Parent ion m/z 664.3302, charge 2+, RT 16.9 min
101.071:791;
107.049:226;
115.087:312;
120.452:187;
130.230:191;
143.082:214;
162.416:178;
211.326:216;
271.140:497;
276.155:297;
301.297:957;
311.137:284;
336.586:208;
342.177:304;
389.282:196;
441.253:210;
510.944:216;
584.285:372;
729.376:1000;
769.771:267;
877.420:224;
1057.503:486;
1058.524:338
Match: AAQAQEPQIDEK, probability 0.90
Calculated monoisotopic mass: 1326.6416 Da; Error: +3.2 ppm; Matched intensity: 46%; Backbone bonds with an ion: 5 of 11; Protein match: Isoform B of Collagen alpha-1(XI) chain (COL11A1, P12107-2); Location: 250-261; Order not fixed by the main ion series: Q5-E6, P7-D10, E11-K12
Annotation: 101.071 (imm. Q); 115.087 (a2); 143.082 (b2); 271.140 (b3); 276.155 (y2); 342.177 (b4); 584.285 (y10-H2O^2+); 729.376 (y6)

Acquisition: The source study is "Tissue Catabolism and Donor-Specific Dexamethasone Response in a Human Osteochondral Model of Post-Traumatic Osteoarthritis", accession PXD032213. The sample was prepared from Homo sapiens. Sample details: material: articular cartilage; clinical group: normal (Collins grade 0-1); treatment: no treatment; time: 21 days culture; medium: low-glucose phenol red-free DMEM. The peptides come from proteins digested with trypsin. Acquisition: HCD on Q Exactive HF-X.